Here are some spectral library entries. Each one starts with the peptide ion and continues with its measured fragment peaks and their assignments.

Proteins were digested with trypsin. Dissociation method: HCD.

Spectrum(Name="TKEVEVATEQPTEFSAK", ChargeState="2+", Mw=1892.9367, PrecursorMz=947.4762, ms2=[(129.10, 100, "y1-H2O"), (147.11, 14, "y1"), (195.11, 8), (201.12, 9, "y2-NH3"), (212.14, 12, "b2-H2O"), (218.15, 11, "y2"), (229.12, 12, "EV internal"), (230.15, 51, "b2"), (286.14, 12), (305.18, 21, "y3"), (341.18, 20, "b3-H2O"), (358.16, 15, "EVE internal"), (359.20, 47, "b3"), (385.21, 22), (430.27, 7, "a4"), (440.25, 7, "b4-H2O"), (452.25, 22, "y4"), (458.26, 27, "b4"), (514.25, 8), (569.30, 9, "b5-H2O"), (581.29, 10, "y5"), (587.31, 25, "b5"), (658.38, 9, "a6"), (686.38, 22, "b6"), (757.42, 16, "b7"), (761.38, 8, "y7-H2O"), (779.40, 82, "y7"), (889.44, 8, "y8-H2O"), (890.43, 22, "y8-NH3"), (907.46, 15, "y8"), (1036.50, 19, "y9"), (1115.56, 11, "b10"), (1137.54, 44, "y10"), (1190.57, 7, "y11-H2O"), (1208.59, 67, "y11"), (1307.65, 36, "y12"), (1418.68, 7, "y13-H2O"), (1436.70, 33, "y13"), (1535.76, 19, "y14"), (1664.82, 15, "y15")])
Certainty: 99%